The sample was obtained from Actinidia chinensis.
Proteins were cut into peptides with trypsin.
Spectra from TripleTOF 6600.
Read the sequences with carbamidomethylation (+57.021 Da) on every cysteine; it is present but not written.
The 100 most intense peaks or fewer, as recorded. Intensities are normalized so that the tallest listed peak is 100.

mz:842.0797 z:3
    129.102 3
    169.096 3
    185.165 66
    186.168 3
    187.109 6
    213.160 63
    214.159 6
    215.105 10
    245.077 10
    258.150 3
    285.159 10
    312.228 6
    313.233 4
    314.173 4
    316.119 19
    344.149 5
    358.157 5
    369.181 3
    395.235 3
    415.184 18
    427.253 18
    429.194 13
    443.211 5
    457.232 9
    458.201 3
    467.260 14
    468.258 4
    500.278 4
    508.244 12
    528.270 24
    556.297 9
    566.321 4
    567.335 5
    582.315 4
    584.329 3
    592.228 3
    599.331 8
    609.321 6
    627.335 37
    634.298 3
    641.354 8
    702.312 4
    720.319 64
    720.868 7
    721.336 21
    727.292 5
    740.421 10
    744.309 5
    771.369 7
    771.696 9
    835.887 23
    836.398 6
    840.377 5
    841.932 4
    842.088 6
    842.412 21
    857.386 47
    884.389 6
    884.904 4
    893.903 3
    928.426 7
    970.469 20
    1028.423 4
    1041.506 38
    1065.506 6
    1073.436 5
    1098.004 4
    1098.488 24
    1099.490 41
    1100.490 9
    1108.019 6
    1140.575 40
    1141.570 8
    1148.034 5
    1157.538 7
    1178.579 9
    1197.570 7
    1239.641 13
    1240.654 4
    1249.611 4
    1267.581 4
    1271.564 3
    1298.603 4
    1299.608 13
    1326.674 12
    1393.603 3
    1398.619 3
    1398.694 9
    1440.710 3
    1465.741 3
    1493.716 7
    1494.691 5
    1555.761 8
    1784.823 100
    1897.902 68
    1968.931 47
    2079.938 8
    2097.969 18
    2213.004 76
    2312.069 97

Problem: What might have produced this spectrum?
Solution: LVVDEAINDDNSVVALHPDTMEK (secure, 99%)

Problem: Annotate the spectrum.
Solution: 129.102 -> y1-H2O, 169.096 -> internal SV-H2O, 185.165 -> a2, 186.168 -> a2 13C, 187.109 -> internal SV, 213.160 -> b2, 215.105 -> internal VD, 245.077 -> internal DE, 312.228 -> b3, 314.173 -> internal VVD, 415.184 -> internal VDEA, 427.253 -> b4, 429.194 -> y7++, 443.211 -> internal VVDE, 508.244 -> y4, 556.297 -> b5, 609.321 -> b6-H2O, 627.335 -> b6, 702.312 -> y6-H2O, 720.319 -> y6, 720.868 -> y13++, 740.421 -> b7, 835.887 -> y15++, 857.386 -> y7, 884.389 -> y16-NH3++, 970.469 -> y8, 1041.506 -> y9, 1098.004 -> y20-H2O++, 1098.488 -> y20-NH3++, 1140.575 -> y10, 1141.570 -> y10 13C, 1148.034 -> y21-NH3++, 1197.570 -> y22-NH3++, 1239.641 -> y11, 1240.654 -> y11 13C, 1267.581 -> b12-H2O, 1326.674 -> y12, 1440.710 -> y13, 1555.761 -> y14, 1784.823 -> y16, 1897.902 -> y17, 1968.931 -> y18, 2097.969 -> y19, 2213.004 -> y20, 2312.069 -> y21

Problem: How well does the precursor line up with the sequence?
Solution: Calculated m/z 842.0794 implies an error of +0.4 ppm.

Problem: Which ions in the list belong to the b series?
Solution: b2, b3, b4, b5, b6 and b7.

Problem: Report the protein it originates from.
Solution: Cell division cycle protein like (CEY00_Acc03186, A0A2R6RSC6), residues 31 to 53; the same sequence is also encoded elsewhere (other genes: 2).